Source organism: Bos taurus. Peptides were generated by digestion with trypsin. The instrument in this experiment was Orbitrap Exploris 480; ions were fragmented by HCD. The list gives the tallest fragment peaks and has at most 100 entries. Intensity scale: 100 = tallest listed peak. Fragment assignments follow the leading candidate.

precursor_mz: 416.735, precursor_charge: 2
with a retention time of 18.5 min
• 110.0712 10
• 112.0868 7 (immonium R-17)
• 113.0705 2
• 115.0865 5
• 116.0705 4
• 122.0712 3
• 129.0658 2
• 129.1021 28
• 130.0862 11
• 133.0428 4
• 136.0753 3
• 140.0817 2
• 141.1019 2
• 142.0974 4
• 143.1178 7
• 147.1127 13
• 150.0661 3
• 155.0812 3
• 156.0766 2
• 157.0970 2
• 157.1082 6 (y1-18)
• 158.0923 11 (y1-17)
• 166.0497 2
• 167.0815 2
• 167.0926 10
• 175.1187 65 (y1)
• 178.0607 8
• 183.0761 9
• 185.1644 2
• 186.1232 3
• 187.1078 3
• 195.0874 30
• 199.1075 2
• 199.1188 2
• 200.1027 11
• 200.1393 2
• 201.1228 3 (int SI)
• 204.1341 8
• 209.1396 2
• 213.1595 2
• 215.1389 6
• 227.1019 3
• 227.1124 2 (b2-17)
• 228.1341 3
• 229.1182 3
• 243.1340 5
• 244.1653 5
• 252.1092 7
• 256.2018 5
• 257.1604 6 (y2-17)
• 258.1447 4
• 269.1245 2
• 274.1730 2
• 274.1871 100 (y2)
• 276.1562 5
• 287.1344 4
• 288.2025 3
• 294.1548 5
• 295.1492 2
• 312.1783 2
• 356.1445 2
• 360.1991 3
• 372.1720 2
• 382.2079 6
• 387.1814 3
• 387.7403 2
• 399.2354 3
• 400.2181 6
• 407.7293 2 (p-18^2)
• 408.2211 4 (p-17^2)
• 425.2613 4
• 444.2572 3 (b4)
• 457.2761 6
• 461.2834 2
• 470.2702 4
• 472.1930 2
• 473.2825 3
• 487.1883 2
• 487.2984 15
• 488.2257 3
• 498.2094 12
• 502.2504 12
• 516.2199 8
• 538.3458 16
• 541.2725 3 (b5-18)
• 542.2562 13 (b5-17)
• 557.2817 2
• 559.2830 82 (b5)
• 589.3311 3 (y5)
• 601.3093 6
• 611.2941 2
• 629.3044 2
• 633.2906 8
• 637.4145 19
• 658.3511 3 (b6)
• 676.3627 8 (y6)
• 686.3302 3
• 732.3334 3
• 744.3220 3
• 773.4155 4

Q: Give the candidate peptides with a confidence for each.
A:
1. RSISDVR	near certain, 98%

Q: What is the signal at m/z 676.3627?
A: m/z 676.3627 corresponds to y6, i.e. the last 6 residues (SISDVR), charge 1+.

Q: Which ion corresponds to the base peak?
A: At m/z 274.1871: y2, corresponding to the last 2 residues (VR), charge 1+.

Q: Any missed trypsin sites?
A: Yes, 1; the enzyme did not cut after R1.